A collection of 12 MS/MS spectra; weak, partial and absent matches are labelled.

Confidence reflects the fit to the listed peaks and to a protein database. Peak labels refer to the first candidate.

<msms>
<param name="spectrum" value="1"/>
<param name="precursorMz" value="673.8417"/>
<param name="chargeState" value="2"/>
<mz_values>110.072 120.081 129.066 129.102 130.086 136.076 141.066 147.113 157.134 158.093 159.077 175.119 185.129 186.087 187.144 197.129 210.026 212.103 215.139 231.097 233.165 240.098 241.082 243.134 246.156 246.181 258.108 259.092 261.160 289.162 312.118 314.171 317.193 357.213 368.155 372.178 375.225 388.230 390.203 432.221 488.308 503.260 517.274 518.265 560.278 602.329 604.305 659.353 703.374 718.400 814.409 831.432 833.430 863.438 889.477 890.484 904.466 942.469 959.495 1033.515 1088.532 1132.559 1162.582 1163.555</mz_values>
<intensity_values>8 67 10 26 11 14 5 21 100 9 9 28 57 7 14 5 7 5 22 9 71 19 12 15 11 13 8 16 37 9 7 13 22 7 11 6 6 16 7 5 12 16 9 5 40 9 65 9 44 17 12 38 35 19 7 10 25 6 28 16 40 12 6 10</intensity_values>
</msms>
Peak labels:
147.11	y1
246.18	y2
375.23	y3
488.31	y4
718.40	y6
833.43	y7
904.47	y8
1033.52	y9
185.13	b2
314.17	b3
129.10	y1-H2O
130.09	y1-NH3
357.21	y3-H2O
157.13	a2
372.18	LEE internal
Peptide call: ALEEAN[Deamidated]TELEVK, probability 0.90
Share of listed intensity explained: 29%
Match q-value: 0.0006

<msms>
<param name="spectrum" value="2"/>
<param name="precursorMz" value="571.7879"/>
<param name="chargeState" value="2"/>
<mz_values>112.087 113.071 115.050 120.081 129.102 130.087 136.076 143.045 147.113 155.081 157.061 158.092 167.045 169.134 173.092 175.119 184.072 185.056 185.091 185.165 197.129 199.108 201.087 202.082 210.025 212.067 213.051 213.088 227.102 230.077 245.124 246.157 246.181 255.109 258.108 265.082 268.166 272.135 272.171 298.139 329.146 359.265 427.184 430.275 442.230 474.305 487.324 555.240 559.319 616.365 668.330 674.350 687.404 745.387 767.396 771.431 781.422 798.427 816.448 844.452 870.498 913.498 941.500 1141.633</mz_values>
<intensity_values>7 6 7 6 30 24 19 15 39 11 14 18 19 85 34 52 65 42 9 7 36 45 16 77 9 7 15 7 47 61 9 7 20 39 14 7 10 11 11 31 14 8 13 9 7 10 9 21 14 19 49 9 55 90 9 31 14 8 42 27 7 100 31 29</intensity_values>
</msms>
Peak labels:
147.11	y1
246.18	y2
359.27	y3
487.32	y4
616.37	y5
687.40	y6
816.45	y7
913.50	y8
230.08	b2
129.10	y1-H2O
130.09	y1-NH3
212.07	b2-H2O
213.05	b2-NH3
202.08	a2
298.14	PEA internal
329.15	AQ[Deamidated]Q internal
427.18	PEAQ[Deamidated] internal
442.23	AQ[Deamidated]QL internal
555.24	PEAQ[Deamidated]Q internal
668.33	PEAQ[Deamidated]QL internal
Peptide call: NDPEAQ[Deamidated]QLVK, probability 0.90; else NDPEAQQ[Deamidated]LVK, probability 0.10
The site of the modification is ambiguous.
Share of listed intensity explained: 40%
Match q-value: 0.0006

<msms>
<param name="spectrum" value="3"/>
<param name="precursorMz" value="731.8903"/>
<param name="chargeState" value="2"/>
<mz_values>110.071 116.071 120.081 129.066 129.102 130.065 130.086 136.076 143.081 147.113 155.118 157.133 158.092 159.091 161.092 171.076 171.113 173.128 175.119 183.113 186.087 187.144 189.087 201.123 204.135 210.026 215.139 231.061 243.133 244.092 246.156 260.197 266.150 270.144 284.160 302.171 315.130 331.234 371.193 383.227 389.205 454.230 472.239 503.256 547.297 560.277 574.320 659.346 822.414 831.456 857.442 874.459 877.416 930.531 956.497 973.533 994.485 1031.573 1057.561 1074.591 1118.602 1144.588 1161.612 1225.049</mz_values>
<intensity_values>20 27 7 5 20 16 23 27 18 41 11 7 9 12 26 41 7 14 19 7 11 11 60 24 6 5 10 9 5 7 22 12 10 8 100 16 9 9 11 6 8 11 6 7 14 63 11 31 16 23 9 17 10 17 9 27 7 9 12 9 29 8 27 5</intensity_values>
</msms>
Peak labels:
147.11	y1
260.20	y2
331.23	y3
574.32	y5
874.46	y7
973.53	y8
1161.61	y10
189.09	b2
302.17	b3
389.21	b4
129.10	y1-H2O
130.09	y1-NH3
857.44	y7-NH3
956.50	y8-NH3
1057.56	y9-NH3
1144.59	y10-NH3
171.08	b2-H2O
284.16	b3-H2O
371.19	b4-H2O
472.24	b5-H2O
161.09	a2
173.13	LS-CO internal
183.11	LS-H2O internal
187.14	TL-CO internal
201.12	LS internal
215.14	TL internal
244.09	NE internal
315.13	NEA internal
Peptide call: STLSTVEK[Carbamyl]NEAIK, probability 0.90
Share of listed intensity explained: 53%
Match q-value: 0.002

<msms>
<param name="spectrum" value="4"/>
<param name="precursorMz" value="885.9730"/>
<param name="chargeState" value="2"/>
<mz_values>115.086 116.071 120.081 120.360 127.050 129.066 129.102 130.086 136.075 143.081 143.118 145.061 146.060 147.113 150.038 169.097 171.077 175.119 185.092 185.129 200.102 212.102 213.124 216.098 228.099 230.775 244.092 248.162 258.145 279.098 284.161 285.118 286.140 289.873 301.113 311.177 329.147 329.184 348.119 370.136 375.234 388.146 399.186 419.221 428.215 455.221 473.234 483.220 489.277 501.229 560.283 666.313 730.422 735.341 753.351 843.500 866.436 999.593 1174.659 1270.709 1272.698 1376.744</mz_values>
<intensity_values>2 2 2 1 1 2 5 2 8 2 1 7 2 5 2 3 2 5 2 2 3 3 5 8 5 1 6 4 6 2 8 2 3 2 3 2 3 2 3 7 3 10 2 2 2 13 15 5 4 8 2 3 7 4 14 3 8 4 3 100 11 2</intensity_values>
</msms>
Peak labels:
175.12	y1
375.23	y3
489.28	y4
730.42	y6
843.50	y7
999.59	y9
1270.71	y12
145.06	b2
216.10	b3
388.15	b5
501.23	b6
127.05	b2-H2O
370.14	b5-H2O
483.22	b6-H2O
473.23	a6
129.07	GA internal
185.09	PS internal
244.09	GAN[Deamidated] internal
286.14	N[Deamidated]GI internal
301.11	GAN[Deamidated]G internal
329.15	PSSG internal
428.22	PSSGV internal
Peptide call: SGAN[Deamidated]GIPSSGVIQINSIR, probability 0.90
Share of listed intensity explained: 58%

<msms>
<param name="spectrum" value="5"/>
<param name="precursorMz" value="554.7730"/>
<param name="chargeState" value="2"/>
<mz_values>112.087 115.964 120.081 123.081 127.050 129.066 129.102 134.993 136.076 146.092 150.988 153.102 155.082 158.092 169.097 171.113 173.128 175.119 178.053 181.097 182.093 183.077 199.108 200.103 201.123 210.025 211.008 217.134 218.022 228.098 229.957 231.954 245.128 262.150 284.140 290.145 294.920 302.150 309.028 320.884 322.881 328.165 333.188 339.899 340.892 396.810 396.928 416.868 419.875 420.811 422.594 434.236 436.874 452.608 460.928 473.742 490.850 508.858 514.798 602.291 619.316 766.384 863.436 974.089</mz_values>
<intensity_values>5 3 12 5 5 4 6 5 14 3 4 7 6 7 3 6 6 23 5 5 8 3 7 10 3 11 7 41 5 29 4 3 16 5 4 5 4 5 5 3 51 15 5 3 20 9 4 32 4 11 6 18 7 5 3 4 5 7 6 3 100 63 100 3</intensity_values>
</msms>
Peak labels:
175.12	y1
262.15	y2
333.19	y3
434.24	y4
619.32	y6
766.38	y7
863.44	y8
158.09	y1-NH3
602.29	y6-NH3
473.74	y9-H2O++
127.05	b2-H2O
228.10	b3-H2O
171.11	TP-CO internal
181.10	TP-H2O internal
199.11	TP internal
217.13	PF-CO internal
245.13	PF internal
302.15	PFG internal
112.09	immonium R-NH3
120.08	immonium F
Peptide call: GSTPFGQTASR, probability 0.99
Share of listed intensity explained: 58%
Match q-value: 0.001

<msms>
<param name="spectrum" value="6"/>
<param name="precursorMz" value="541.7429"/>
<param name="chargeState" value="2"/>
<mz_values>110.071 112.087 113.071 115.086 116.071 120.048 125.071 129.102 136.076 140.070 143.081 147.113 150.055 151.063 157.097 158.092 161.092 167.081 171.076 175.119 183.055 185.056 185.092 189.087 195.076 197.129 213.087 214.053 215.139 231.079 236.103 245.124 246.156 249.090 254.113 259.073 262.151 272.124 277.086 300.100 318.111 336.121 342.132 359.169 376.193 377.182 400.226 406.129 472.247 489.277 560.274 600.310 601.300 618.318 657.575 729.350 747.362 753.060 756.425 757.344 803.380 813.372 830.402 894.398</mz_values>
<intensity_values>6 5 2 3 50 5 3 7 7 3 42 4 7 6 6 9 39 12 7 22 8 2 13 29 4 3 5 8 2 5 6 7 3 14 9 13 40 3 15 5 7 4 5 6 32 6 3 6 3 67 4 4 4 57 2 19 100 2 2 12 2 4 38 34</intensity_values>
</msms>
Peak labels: none
Peptide call: not identified

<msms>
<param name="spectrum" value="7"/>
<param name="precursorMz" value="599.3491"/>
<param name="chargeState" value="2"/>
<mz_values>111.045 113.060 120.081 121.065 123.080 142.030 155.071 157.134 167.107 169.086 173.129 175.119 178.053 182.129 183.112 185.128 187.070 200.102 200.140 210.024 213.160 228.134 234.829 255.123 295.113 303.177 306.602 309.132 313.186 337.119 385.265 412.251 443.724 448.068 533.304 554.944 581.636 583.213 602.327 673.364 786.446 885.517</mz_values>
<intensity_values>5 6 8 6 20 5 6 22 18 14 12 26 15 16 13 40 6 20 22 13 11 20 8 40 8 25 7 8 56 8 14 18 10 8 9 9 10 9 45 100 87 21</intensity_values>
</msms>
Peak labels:
175.12	y1
303.18	y2
602.33	y5
673.36	y6
786.45	y7
885.52	y8
185.13	b2
313.19	b3
412.25	b4
157.13	a2
200.10	AQ internal
200.14	QV-CO internal
213.16	VL internal
228.13	QV internal
Peptide call: LAQVLAGLQ[Deamidated]QR, probability 0.90; else LAQVLAGLQQ[Deamidated]R, probability 0.05
The site of the modification is ambiguous.
Share of listed intensity explained: 62%
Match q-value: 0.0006

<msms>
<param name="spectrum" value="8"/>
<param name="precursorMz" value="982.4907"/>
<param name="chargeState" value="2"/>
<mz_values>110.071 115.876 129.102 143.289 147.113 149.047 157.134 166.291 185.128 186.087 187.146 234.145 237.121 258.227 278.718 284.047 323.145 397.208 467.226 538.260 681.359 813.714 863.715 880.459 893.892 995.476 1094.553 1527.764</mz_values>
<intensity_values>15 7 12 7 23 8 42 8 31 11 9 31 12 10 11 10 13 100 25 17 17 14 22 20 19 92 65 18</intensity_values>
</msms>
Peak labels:
147.11	y1
234.15	y2
397.21	y3
681.36	y6
880.46	y9
995.48	y10
1094.55	y11
185.13	b2
129.10	y1-H2O
467.23	b5-NH3
538.26	b6-NH3
157.13	a2
186.09	AN internal
Peptide call: ALANNADSLVN[Deamidated]GAANAVYSK, probability 0.90
Share of listed intensity explained: 73%

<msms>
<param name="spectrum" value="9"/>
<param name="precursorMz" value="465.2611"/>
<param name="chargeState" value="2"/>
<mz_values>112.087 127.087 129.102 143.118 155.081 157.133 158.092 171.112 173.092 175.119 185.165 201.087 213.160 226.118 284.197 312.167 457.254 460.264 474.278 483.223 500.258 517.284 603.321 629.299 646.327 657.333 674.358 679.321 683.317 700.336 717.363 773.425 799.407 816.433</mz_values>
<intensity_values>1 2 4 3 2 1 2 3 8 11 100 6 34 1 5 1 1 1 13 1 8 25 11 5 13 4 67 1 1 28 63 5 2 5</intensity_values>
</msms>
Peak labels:
175.12	y1
460.26	y3
517.28	y4
646.33	y5
717.36	y6
816.43	y7
213.16	b2
284.20	b3
158.09	y1-NH3
500.26	y4-NH3
629.30	y5-NH3
700.34	y6-NH3
799.41	y7-NH3
185.17	a2
143.12	VA-CO internal
171.11	VA internal
173.09	AE-CO internal
201.09	AE internal
112.09	immonium R-NH3
Peptide call: LVAEGNK[Carbamyl]R, probability 0.90
Share of listed intensity explained: 74%
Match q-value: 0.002

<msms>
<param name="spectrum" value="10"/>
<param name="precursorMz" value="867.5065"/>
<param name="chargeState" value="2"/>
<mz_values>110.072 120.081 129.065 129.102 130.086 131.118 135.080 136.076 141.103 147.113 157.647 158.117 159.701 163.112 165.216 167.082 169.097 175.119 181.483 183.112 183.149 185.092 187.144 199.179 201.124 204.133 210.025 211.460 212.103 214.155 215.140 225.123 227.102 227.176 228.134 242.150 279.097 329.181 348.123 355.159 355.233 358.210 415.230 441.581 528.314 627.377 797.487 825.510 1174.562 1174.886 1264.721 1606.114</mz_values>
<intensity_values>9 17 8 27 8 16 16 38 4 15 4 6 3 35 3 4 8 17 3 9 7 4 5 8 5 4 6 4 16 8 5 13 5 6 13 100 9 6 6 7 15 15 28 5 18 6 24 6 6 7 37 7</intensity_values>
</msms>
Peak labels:
147.11	y1
204.13	y2
358.21	y4
415.23	y5
528.31	y6
627.38	y7
797.49	y9
1264.72	y13
242.15	b2
355.23	b3
129.10	y1-H2O
130.09	y1-NH3
225.12	b2-NH3
214.16	a2
212.10	NP internal
227.10	PE internal
228.13	IN internal
355.16	PEQ internal
Peptide call: IQINPEQIGLVIGPGGK isolated at M+1, probability 0.98
Share of listed intensity explained: 54%
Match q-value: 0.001

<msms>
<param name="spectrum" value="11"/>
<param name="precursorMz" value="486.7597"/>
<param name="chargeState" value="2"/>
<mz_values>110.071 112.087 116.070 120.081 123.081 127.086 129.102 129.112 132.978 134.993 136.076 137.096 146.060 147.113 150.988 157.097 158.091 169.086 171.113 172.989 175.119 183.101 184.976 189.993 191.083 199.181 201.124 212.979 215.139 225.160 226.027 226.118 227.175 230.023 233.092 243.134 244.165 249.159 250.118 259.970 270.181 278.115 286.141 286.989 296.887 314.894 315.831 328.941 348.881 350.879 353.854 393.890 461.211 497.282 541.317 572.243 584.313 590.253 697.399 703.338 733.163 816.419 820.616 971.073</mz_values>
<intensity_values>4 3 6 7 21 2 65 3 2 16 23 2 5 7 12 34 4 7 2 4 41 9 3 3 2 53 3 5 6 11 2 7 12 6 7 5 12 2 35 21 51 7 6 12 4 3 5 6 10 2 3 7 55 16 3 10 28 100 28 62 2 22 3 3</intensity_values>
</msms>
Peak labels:
175.12	y1
461.21	y4
590.25	y5
703.34	y6
816.42	y7
157.10	b2
270.18	b3
158.09	y1-NH3
572.24	y5-H2O
129.10	a2
199.18	LI-CO internal
215.14	IQ[Deamidated]-CO internal
227.18	LI internal
243.13	IQ[Deamidated] internal
112.09	immonium R-NH3
129.11	immonium R
Peptide call: GVLIQ[Deamidated]GNDR, probability 0.99
Share of listed intensity explained: 57%
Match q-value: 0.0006

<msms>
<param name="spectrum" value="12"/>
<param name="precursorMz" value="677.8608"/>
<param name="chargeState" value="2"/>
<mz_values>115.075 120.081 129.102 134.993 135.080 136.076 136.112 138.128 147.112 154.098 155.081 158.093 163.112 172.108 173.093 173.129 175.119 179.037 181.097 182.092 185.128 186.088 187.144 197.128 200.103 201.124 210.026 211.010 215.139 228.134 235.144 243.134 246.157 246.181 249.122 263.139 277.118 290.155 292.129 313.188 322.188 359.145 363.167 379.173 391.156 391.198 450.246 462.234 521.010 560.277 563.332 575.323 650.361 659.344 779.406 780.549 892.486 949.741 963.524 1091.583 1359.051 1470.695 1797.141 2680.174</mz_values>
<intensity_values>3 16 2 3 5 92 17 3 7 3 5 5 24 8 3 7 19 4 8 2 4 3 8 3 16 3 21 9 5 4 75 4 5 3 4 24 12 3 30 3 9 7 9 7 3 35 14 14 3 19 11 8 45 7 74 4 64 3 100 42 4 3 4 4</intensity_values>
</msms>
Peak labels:
175.12	y1
322.19	y2
450.25	y3
563.33	y4
650.36	y5
779.41	y6
892.49	y7
963.52	y8
1091.58	y9
263.14	b2
391.20	b3
462.23	b4
575.32	b5
158.09	y1-NH3
235.14	a2
172.11	QA-CO internal
173.13	SI-CO internal
185.13	AL internal
200.10	QA internal
201.12	SI internal
215.14	LE-CO internal
243.13	LE internal
292.13	YQ internal
313.19	QAL internal
363.17	YQA internal
120.08	immonium F
136.08	immonium Y
Peptide call: VYQALESIQFR isolated at M+1, probability 0.99
Share of listed intensity explained: 76%
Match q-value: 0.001

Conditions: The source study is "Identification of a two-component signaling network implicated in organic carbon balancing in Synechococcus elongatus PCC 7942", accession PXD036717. Sample species: Synechococcus elongatus PCC 7942 = FACHB-805. The peptides result from digestion with trypsin. Instrument = Q Exactive. Peaks come from MaxQuant's processed lists, in which most multiply charged fragments are given as 1+.